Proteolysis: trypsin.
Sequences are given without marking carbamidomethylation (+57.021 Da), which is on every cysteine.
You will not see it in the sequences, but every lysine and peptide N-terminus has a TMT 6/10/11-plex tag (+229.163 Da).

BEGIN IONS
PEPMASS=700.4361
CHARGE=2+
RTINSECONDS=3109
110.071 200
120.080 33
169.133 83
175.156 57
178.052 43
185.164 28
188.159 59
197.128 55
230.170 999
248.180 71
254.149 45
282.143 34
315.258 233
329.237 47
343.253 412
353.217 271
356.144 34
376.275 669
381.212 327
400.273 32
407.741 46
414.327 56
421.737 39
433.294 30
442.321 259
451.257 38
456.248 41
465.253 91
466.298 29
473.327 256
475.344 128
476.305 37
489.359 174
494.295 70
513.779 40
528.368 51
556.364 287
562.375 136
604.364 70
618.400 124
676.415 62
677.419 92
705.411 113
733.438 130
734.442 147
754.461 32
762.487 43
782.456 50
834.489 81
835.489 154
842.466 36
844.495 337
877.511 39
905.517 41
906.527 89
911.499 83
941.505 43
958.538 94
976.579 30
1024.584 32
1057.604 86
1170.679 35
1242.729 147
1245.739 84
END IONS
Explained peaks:
- 230.170: tag ion
- 315.258: a1
- 343.253: b1
- 356.144: internal-PEE
- 376.275: y1
- 414.327: a2
- 442.321: b2
- 489.359: y2
- 528.368: a3
- 556.364: b3
- 618.400: y3
- 754.461: a5
- 782.456: b5
- 844.495: y5
- 911.499: b6
- 941.505: y6-NH3
- 958.538: y6
- 1024.584: b7
- 1057.604: y7
Call: LVNPEELK
Confidence: 90%
Other contenders: none found
Modified residues: only the fixed ones
Monoisotopic mass: 1398.8488 Da
Explained intensity: 52%
Cleavages seen: 6 of 7
Precursor neutral mass: 1398.858 Da
Order not shown by the fragments: P4-E5
Likely also present: VFQTHSPVVDSISVK (3+, m/z 701.07): y2 475.344, b2 476.305, y3 562.375, b3 604.364, b4 705.411, y5 762.487, b5 842.466, y6 877.511, y7 976.579